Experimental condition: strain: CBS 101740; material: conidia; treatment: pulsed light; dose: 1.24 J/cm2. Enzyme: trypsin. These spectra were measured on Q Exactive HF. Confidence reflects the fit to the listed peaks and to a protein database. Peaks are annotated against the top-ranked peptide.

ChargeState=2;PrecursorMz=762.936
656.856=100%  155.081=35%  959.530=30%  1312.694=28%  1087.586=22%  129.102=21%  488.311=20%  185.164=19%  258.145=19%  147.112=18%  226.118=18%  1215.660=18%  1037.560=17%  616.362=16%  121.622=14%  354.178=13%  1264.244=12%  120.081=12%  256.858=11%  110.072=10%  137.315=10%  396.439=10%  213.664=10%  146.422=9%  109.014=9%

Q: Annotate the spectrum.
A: 129.102 y1-H2O, 147.112 y1, 155.081 internal PG, 185.164 a2, 226.118 internal PGA, 258.145 y2-H2O, 488.311 y4, 616.362 y5, 656.856 y13²⁺, 959.530 y8, 1037.560 b11, 1087.586 y10, 1215.660 y12, 1312.694 y13

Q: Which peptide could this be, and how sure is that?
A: LVPGAGATEIQLVEK (confident, 99%)